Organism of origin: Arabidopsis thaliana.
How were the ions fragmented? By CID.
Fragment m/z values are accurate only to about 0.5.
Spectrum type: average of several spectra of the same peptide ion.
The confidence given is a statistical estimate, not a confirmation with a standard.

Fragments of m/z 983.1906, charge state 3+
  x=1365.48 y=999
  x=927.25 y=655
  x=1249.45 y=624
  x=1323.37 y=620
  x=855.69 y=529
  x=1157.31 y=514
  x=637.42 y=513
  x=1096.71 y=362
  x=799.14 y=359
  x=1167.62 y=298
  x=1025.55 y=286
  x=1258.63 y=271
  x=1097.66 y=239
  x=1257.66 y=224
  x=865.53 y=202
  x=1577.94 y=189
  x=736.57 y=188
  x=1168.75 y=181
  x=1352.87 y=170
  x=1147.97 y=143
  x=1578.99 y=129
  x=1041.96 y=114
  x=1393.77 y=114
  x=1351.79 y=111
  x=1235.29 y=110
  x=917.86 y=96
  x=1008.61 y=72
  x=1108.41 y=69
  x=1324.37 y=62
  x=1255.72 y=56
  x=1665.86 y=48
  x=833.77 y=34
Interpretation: (itraq8)-EAC(cam)K(itraq8)WSPELAAAC(cam)EVWK(itraq8) (99%)
Mods: an iTRAQ 8-plex tag on the N-terminus, carbamidomethylation on C3, an iTRAQ 8-plex tag on K4, carbamidomethylation on C13 and an iTRAQ 8-plex tag on K17; Molecular formula: C111[13C]21H207N32[15N]3O36S2; Calculated mass: 2946.5500 Da; Cleavages seen: 11 of 16; Protein: Ribulose bisphosphate carboxylase large chain (rbcL, O03042); Residues: 447-463
Ion assignments: b16++ at 1249.45; b9++ at 855.69; y2 at 637.42; y6 at 1096.71; b8++ at 799.14; y7 at 1167.62; y5 at 1025.55; y16++ at 1257.66; y4 at 865.53; y11 at 1577.94; y3 at 736.57; y7 isotope at 1168.75; y11 isotope at 1578.99; b13++ at 1041.96; y9 at 1351.79; y5-NH3 at 1008.61; a5 at 1255.72